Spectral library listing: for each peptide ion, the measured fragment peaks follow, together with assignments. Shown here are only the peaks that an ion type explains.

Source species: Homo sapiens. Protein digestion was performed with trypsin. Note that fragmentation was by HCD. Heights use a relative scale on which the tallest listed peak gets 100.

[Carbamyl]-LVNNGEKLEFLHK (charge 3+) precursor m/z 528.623
102.0555;5.9 [immonium E]
110.0719;45.9 [immonium H]
120.0813;46.0 [immonium F]
129.1027;100.0 [a1]
130.0867;20.9 [y1-NH3]
147.1131;33.2 [y1]
157.0976;34.9 [b1]
214.1192;6.3 [int(VN)]
215.1396;6.9 [int(LE-CO)]
229.0936;6.9 [int(NN)]
240.1348;4.0 [int(EK-H2O)]
243.1344;7.0 [int(LE)]
251.1506;4.7 [int(LH)]
256.1662;3.9 [b2]
258.1451;6.9 [int(EK)]
266.1620;11.4 [y2-H2O]
284.1725;21.0 [y2]
397.2570;5.4 [y3]
544.3271;7.6 [y4]
550.8099;6.2 [y9++]
599.3231;6.6 [y10-NH3++]
607.8300;11.7 [y10++]
655.8472;6.2 [y11-H2O++]
656.3410;19.8 [y5-NH3]
664.8528;40.9 [y11++]
673.3698;9.9 [y5]
705.3833;4.2 [y12-H2O++]
705.8781;7.8 [y12-NH3++]
714.3872;28.2 [y12++]
786.4539;13.0 [y6]
914.5487;6.7 [y7]
1100.6154;5.7 [y9]
Match probability: 0.99